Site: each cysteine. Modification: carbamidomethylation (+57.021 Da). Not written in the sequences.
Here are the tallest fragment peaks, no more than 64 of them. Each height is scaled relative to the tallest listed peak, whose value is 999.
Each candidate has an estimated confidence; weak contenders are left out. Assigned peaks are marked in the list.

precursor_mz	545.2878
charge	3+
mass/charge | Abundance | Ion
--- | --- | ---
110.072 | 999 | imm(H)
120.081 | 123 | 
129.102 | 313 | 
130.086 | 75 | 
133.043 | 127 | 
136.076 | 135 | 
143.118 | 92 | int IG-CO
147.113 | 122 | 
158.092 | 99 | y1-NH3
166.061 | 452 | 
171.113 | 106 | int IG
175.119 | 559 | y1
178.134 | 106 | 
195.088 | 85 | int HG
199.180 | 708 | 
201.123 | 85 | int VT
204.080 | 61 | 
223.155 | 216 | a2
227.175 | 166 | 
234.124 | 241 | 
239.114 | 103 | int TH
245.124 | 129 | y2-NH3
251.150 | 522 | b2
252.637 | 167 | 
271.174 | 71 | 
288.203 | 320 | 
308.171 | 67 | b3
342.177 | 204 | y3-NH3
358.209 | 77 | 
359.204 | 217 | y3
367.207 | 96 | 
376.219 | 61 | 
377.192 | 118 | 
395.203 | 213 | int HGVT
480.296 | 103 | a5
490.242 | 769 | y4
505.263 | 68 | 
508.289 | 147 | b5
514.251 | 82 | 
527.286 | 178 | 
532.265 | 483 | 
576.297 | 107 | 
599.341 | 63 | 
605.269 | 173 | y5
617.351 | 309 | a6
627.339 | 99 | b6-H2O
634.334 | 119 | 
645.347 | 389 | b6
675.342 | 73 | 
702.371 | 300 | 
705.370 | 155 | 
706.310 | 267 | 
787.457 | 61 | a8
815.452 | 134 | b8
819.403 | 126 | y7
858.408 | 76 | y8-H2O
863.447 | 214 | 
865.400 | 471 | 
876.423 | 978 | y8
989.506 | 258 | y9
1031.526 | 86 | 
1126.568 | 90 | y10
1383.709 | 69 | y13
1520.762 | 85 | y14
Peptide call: IHGVTHIGLTDMPSR
Estimated probability: 99%
Modified residues: none
Precursor mass error: +0.6 ppm
Cleavages seen: 11 of 14
Measured neutral mass: 1632.842 Da
Residues the ladder does not order: V4-T5, L9-T10, P13-S14

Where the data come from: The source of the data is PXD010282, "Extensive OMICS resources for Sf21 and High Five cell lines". Species in the dataset: Spodoptera frugiperda and Trichoplusia ni. Conditions of this sample: strain: Sf21; material: cells; extract: tryptic peptides, high pH reversed-phase prefractionated; method: MaxQuant Andromeda peak list, HCD FTMS. Proteins were cut into peptides with trypsin. Charge deconvolution was applied to those fragments whose charge was readable.